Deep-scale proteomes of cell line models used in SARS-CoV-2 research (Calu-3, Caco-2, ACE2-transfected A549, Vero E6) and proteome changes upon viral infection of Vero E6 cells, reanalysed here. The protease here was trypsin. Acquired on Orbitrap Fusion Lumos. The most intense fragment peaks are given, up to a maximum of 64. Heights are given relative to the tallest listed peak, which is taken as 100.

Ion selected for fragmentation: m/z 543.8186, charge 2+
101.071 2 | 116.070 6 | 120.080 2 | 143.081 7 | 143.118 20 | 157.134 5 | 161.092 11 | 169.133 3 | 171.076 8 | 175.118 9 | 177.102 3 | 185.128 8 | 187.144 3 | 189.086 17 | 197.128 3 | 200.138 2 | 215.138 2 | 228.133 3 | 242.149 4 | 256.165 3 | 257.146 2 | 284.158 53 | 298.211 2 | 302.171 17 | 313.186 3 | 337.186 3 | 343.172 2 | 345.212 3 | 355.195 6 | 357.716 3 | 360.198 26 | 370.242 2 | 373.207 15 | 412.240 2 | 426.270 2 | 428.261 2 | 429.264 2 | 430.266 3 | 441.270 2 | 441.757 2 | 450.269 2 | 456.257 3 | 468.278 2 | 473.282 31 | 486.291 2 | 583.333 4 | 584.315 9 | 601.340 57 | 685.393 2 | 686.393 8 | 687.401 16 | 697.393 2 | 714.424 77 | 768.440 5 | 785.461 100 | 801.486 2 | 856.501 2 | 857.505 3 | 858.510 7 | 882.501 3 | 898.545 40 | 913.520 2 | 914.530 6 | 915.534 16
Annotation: 175.118 is y1; 360.198 is y3; 473.282 is y4; 601.340 is y5; 714.424 is y6; 357.716 is y6++; 785.461 is y7; 898.545 is y8; 189.086 is b2; 302.171 is b3; 373.207 is b4; 486.291 is b5; 343.172 is y3-NH3; 456.257 is y4-NH3; 584.315 is y5-NH3; 697.393 is y6-NH3; 768.440 is y7-NH3; 171.076 is b2-H2O; 284.158 is b3-H2O; 355.195 is b4-H2O; 468.278 is b5-H2O; 161.092 is a2; 345.212 is a4; 157.134 is internal-LA-CO; 185.128 is internal-LA; 187.144 is internal-TL-CO; 197.128 is internal-TL-H2O; 215.138 is internal-TL; 242.149 is internal-LQ; 298.211 is internal-LAL; 313.186 is internal-ALQ; 426.270 is internal-LALQ; 101.071 is immonium Q
ID: STLALQLGQR (prob. 99%)
Mods: none
Theoretical neutral mass: 1085.6193 Da
Mass error: +3.1 ppm
Explained intensity: 79%
Bond coverage: 7 of 9
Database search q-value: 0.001
Precursor neutral mass: 1085.623 Da